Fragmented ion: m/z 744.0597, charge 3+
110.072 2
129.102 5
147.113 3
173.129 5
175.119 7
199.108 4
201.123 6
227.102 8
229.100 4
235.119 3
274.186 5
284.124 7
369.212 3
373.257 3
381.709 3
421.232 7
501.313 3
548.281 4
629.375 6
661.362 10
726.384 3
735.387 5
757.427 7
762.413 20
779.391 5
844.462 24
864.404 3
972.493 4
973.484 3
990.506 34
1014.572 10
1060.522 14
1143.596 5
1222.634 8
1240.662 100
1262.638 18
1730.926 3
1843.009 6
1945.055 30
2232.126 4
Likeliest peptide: HPEAILTPMPEGLSQQQVVR - high, 99%
Elemental formula: C97H160N28O30S
Calculated monoisotopic mass: 2229.1576 Da
Intensity explained: 72%
Protein's organism: Homo sapiens
Neutral mass: 2229.157 Da
Peak assignments: 1240.662 -> y11, 990.506 -> b9, 844.462 -> y7, 762.413 -> b7, 661.362 -> b6, 1014.572 -> y9, 227.102 -> int. PE, 175.119 -> y1, 284.124 -> int. PEG, 421.232 -> b8-H2O^2, 757.427 -> y6, 629.375 -> y5, 201.123 -> int. LS, 274.186 -> y2, 1143.596 -> y10, 173.129 -> int. LS-CO, 972.493 -> b9-H2O, 229.100 -> int. PM, 199.108 -> int. TP, 548.281 -> b5, 501.313 -> y4, 373.257 -> y3, 235.119 -> b2, 381.709 -> b7^2, 110.072 -> imm. H

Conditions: Source organism: Homo sapiens. Sample conditions: strain: HCT116; material: cells; treatment: DSP crosslinking; extract: immunoprecipitation, on-bead tryptic digest. The peptides result from digestion with trypsin. The mass spectrometer used for acquisition was Q Exactive Plus. Peaks come from MaxQuant's processed lists, in which most multiply charged fragments are given as 1+.